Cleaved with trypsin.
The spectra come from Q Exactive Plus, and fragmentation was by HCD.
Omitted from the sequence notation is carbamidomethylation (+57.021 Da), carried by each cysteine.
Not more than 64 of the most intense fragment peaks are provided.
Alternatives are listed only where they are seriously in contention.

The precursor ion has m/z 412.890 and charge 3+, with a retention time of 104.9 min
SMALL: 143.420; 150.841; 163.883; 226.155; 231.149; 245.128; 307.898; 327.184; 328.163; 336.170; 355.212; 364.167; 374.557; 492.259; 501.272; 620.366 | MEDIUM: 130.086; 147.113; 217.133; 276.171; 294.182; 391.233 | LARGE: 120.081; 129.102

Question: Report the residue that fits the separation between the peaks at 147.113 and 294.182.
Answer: They sit 147.069 apart, and that matches phenylalanine (F) (residue mass 147.068).

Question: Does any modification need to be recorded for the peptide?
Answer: Yes, report phosphorylation on S3.

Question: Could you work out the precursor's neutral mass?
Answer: The calculation (m/z − 1.00728) × 3 returns 1235.648 Da.

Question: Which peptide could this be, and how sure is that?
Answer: KFS(+79.97)FKKPFK
Confidence in the match: 0.99

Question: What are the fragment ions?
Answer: {"imm. F": 120.081, "y1-H2O": 129.102, "y1-NH3": 130.086, "y1": 147.113, "internal PF-CO": 217.133, "internal KP": 226.155, "internal PF": 245.128, "b2": 276.171, "y2": 294.182, "y3": 391.233, "b4-H3PO4": 492.259, "b5-H3PO4": 620.366}

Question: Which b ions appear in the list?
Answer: b2.

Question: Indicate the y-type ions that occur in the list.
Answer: y1, y2 and y3.